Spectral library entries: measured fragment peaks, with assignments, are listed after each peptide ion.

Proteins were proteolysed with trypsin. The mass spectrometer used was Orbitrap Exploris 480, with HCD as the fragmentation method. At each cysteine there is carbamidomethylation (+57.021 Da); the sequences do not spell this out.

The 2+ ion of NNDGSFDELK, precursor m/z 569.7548
129.101 <39> "y1-H2O"
130.085 <24> "y1-NH3"
136.074 <41>
147.112 <45> "y1"
173.090 <17>
175.118 <66>
184.069 <33>
195.038 <18>
201.085 <23>
212.064 <32> "b2-NH3"
215.137 <96>
217.079 <18>
229.091 <25> "b2"
235.117 <51>
243.132 <48>
260.193 <27> "y2"
262.138 <18>
335.189 <34>
359.236 <32>
439.210 <28>
472.244 <16>
504.262 <23> "y4"
522.303 <31>
551.284 <25>
651.332 <68> "y5"
696.350 <39>
731.340 <24>
738.368 <26> "y6"
766.366 <51>
778.324 <22>
795.381 <59> "y7"
807.366 <16>
825.385 <57>
877.405 <35>
894.426 <72>
895.426 <100>
910.410 <58> "y8"
1023.466 <18>
1024.464 <35> "y9"
1034.434 <21>
Match confidence: 99%

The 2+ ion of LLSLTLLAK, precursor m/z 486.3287
120.080 <6>
129.101 <8> "y1-H2O"
130.085 <3> "y1-NH3"
137.202 <3>
147.112 <7> "y1"
156.689 <3>
173.128 <6>
175.118 <5>
199.179 <100> "a2"
201.121 <6> "y2-NH3"
215.137 <3> "LT internal"
218.148 <7> "y2"
218.880 <3>
227.174 <24> "b2"
284.162 <3>
296.194 <3> "b3-H2O"
302.170 <7> "SLT internal"
310.212 <3>
314.204 <5> "b3"
331.233 <10> "y3"
364.237 <5> "y7-H2O++"
397.243 <12>
415.253 <10> "LSLT internal"
434.775 <3>
444.319 <5> "y4"
468.282 <4>
510.324 <6> "b5-H2O"
528.336 <5> "b5"
529.311 <4>
530.309 <6>
545.361 <11> "y5"
581.362 <4>
599.370 <3>
658.445 <9> "y6"
727.469 <4> "y7-H2O"
744.444 <7>
745.476 <93> "y7"
751.488 <5>
858.554 <18> "y8"
Match confidence: 99%

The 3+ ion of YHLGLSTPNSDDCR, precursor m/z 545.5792
136.075 <17> "imm. Y"
141.354 <12>
147.076 <31>
175.118 <29> "y1"
198.225 <14>
212.102 <44> "PN internal"
301.127 <74> "b2"
332.965 <15>
335.148 <88> "y2"
403.219 <24>
414.214 <35> "b3"
423.160 <27> "y7-H2O++"
423.655 <39> "y7-NH3++"
432.167 <100> "y7++"
450.174 <30> "y3"
470.270 <22>
471.235 <22> "b4"
472.245 <11>
535.357 <12>
535.756 <16>
556.324 <20> "a5"
565.204 <18> "y4"
584.312 <60> "b5"
652.235 <67> "y5"
653.341 <25> "b6-H2O"
704.904 <16>
728.375 <17>
749.251 <37> "y6-NH3"
754.390 <45> "b7-H2O"
766.272 <91> "y6"
777.256 <20>
846.314 <35> "y7-NH3"
863.319 <78> "y7"
864.339 <31>
Match confidence: 99%

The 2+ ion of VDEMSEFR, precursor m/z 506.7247
120.080 <24> "imm. F"
129.101 <43>
136.075 <39>
147.112 <13>
169.097 <17>
175.118 <68> "y1"
184.108 <12>
187.107 <32> "a2"
199.107 <14>
199.178 <11>
212.102 <38>
213.086 <21>
215.102 <31> "b2"
217.136 <21>
229.117 <15>
246.153 <11>
293.672 <16>
310.102 <18>
322.137 <15>
322.185 <20> "y2"
336.668 <67>
360.193 <10>
381.179 <11>
384.720 <12>
449.249 <14>
488.277 <17>
489.246 <13>
538.259 <30> "y4"
570.333 <20>
575.279 <12>
585.333 <92>
669.290 <47> "y5"
672.327 <100>
684.407 <17>
685.397 <16>
768.432 <30>
785.421 <12>
798.343 <38> "y6"
913.368 <60> "y7"
976.519 <10>
Match confidence: 99%

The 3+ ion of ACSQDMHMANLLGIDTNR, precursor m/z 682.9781
120.080 <12>
129.101 <10>
133.043 <7> "imm. C(cam)"
136.075 <22>
143.117 <7> "LG-CO internal"
147.112 <7>
159.090 <7>
171.111 <7> "LG internal"
175.118 <10> "y1"
199.106 <8>
200.138 <10>
204.079 <13> "a2"
215.047 <12>
227.101 <9>
232.073 <27> "b2"
390.205 <20> "y3"
505.233 <19> "y4"
506.230 <6>
573.704 <12> "b10++"
582.807 <7>
618.317 <11> "y5"
674.328 <6>
675.336 <100> "y6"
718.397 <7>
741.461 <7>
788.423 <35> "y7"
825.399 <12>
899.912 <7> "y16-NH3++"
901.504 <8> "y8"
908.420 <16> "y16++"
909.938 <7>
915.344 <7>
937.493 <7>
984.542 <7>
1015.545 <8> "y9"
1086.586 <11> "y10"
1087.576 <8>
1146.397 <17> "b10"
1217.630 <11> "y11"
1259.488 <6> "b11"
Match confidence: 99%

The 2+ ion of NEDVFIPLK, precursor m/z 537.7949
120.080 <12> "imm. F"
122.056 <8>
126.860 <8>
129.100 <10> "y1-H2O"
136.075 <36>
147.112 <20> "y1"
152.018 <11>
172.241 <9>
199.070 <16>
216.097 <37> "a2"
244.092 <22> "b2"
262.238 <9>
325.071 <12>
357.247 <100> "y3"
359.116 <20> "b3"
361.183 <26>
362.173 <18>
470.332 <12> "y4"
476.208 <19>
494.267 <10>
547.243 <27>
550.800 <10>
607.350 <12>
617.399 <18> "y5"
710.309 <14>
716.463 <17> "y6"
831.493 <28> "y7"
968.592 <10>
971.509 <11>
Match confidence: 99%